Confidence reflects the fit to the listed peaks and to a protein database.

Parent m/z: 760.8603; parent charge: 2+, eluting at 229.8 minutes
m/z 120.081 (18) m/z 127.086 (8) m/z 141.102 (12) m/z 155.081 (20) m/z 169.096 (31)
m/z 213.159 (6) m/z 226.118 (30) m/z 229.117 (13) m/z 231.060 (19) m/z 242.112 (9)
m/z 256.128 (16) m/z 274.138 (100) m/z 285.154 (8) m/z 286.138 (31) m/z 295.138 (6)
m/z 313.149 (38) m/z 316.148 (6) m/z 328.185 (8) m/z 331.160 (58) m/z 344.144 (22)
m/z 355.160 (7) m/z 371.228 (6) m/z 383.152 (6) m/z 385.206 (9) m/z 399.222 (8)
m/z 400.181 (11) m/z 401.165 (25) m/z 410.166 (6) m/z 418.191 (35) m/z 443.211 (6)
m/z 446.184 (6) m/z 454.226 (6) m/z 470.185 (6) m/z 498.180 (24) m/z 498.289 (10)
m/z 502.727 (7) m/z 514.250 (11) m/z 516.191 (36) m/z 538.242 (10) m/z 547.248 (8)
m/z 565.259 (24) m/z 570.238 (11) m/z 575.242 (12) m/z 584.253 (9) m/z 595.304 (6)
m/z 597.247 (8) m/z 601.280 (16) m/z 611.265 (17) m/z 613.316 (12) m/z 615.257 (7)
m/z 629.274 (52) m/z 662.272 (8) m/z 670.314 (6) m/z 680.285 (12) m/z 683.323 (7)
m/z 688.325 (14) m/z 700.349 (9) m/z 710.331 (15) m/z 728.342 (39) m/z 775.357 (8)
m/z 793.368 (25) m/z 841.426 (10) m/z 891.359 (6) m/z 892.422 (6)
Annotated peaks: y3 = 274.14, y4 = 331.16, b6 = 629.27, b7 = 728.34, y4-H2O = 313.15, b5 = 516.19, y5 = 418.19, internal DLG = 286.14, internal PA = 169.10, internal GPA = 226.12, y8 = 793.37, b4 = 401.17, b5-H2O = 498.18, y6 = 565.26, b3 = 344.14, internal GP = 155.08, b2 = 231.06, imm. F = 120.08, b6-H2O = 611.27, a6 = 601.28, y3-H2O = 256.13, b7-H2O = 710.33, internal DL = 229.12, y7 = 680.29, internal PA-CO = 141.10, y5-H2O = 400.18, b8 = 841.43, internal SGP = 242.11, internal GDLV = 385.21, a7 = 700.35, y8-H2O = 775.36, internal DLV = 328.19, internal GP-CO = 127.09, y6-H2O = 547.25, y7-H2O = 662.27, internal LGDL = 399.22, a3 = 316.15, internal LV = 213.16, b4-H2O = 383.15
Likeliest peptide: DDLGDLVLDFSGPAS [99%]
Modifications: none; Molecular formula: C66H101N15O26; Theoretical neutral mass: 1519.7042 Da; Precursor error: +1.2 ppm; Bonds covered: 11 of 14; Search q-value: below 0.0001; Measured neutral mass: 1519.706 Da; Residues whose order the peaks leave open: P13-S15

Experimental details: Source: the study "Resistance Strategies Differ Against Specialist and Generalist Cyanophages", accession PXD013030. Recorded for this sample: organism: Synechococcus; treatment: cyanophage infection. Proteolysis: trypsin. Mass spectrometer: Q Exactive. Fragmentation method: HCD.